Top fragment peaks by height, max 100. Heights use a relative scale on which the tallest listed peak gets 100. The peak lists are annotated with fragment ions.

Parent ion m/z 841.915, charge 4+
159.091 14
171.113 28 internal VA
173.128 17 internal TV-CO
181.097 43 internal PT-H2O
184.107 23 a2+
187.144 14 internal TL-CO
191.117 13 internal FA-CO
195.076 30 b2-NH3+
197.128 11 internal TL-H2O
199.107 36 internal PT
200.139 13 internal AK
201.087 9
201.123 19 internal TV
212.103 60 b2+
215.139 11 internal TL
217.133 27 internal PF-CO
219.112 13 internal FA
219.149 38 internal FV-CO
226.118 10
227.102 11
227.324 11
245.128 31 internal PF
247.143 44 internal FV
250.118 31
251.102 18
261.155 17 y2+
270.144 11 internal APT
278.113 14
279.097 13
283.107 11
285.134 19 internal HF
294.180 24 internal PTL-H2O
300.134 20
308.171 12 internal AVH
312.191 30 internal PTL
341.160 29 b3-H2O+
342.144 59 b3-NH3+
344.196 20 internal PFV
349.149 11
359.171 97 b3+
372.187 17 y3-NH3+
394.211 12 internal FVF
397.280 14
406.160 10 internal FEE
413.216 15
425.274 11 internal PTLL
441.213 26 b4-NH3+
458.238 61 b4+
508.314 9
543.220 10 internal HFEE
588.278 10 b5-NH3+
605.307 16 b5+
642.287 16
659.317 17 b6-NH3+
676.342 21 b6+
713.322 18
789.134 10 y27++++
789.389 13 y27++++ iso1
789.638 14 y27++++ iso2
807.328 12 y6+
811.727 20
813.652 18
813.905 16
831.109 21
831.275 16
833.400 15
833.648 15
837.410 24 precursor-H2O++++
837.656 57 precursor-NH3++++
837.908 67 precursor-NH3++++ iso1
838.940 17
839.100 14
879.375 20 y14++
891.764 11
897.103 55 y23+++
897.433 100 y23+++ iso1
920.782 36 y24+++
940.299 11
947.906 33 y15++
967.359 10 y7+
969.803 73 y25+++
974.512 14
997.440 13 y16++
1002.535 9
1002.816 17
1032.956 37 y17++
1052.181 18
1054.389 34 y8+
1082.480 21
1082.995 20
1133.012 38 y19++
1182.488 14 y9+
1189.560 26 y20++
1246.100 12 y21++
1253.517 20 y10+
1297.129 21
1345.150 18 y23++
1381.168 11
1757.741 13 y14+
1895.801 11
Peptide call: NPFVFAPTLLTVAVHFEEVAKSC(+57.02)C(+57.02)EEQNK 99%
Molecular formula: C150H230N38O46S2; Monoisotopic mass: 3363.6268 Da; Bond coverage: 18 of 28; Observed mass: 3363.631 Da; Order taken from the database: N1-P2, P7-T8, T11-V12, F16-V19, C24-Q27, N28-K29

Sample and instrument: Recorded for this sample: material: plasma. Proteolysis was carried out with trypsin. The method of fragmentation was HCD.